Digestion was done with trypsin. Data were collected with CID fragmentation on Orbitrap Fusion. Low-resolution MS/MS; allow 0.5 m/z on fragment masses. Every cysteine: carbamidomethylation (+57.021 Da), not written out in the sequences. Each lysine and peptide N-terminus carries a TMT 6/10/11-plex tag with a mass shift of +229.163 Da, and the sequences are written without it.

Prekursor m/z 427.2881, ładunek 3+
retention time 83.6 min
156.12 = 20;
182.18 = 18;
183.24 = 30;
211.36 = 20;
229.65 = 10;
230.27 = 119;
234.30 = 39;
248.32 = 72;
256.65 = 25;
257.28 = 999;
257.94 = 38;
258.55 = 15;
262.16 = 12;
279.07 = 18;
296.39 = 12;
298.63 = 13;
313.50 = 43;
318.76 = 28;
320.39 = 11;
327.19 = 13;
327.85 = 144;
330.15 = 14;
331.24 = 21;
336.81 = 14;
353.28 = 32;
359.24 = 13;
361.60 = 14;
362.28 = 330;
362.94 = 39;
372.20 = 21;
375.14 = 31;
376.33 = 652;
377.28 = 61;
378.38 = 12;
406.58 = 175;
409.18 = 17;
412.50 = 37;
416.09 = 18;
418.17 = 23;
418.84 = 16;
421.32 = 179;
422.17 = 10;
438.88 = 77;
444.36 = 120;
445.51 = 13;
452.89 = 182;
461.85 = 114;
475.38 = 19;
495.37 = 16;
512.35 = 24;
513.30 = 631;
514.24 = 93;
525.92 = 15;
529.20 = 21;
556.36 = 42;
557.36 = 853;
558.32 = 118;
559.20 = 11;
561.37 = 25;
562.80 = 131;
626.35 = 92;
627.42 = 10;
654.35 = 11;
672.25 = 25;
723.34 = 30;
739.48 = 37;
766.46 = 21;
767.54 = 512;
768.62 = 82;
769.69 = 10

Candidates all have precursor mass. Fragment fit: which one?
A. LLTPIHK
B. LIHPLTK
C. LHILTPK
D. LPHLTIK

Candidate A. b and y ion matches: 12 for A, 3 for B, 3 for C and 2 for D.

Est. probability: 95%
Interpreted peaks: 257.28 y2^2+, 557.36 b3, 376.33 y1, 513.30 y2, 767.54 b5, 362.28 y4^2+, 452.89 b6^2+, 421.32 prec-H2O^3+, 327.85 b4^2+, 558.32 b3 iso1, 514.24 y2 iso1, 626.35 y3, 768.62 b5 iso1, 377.28 y1 iso1, 723.34 y4, 318.76 b4-H2O^2+, 627.42 y3 iso1